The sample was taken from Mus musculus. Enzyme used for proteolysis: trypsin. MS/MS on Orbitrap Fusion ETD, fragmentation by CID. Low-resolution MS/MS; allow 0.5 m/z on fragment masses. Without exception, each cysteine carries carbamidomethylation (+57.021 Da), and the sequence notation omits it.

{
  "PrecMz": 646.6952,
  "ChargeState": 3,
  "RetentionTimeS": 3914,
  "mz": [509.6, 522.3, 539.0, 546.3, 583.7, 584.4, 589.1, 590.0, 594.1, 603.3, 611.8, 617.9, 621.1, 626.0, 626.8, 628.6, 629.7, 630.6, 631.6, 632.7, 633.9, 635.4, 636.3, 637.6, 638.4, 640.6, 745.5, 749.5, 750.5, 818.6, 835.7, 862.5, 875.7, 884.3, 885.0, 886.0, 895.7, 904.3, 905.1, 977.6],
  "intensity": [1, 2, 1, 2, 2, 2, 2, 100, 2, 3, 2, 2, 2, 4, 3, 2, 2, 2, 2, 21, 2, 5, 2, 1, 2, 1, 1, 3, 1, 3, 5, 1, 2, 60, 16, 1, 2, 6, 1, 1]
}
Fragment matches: 635.4: y5; 749.5: y6; 835.7: y15^2; 884.3: y16^2; 590.0: y16^3; 904.3: b16^2; 636.3: y5 13C; 750.5: y6 13C
Candidate peptides:
1) [+43.0058]-KPPAKDPLADLNIKDFL, 0.85
Mods: carbamylation on the N-terminus | Elemental formula: C89H144N22O26 | Calculated monoisotopic mass: 1937.0622 Da | Error: +0.8 ppm | Explained intensity: 66% | Cleavages seen: 5 of 16 | From protein: Clathrin coat assembly protein AP180 (Snap91, Q61548) | Residues: 885-901 | Organism: Mus musculus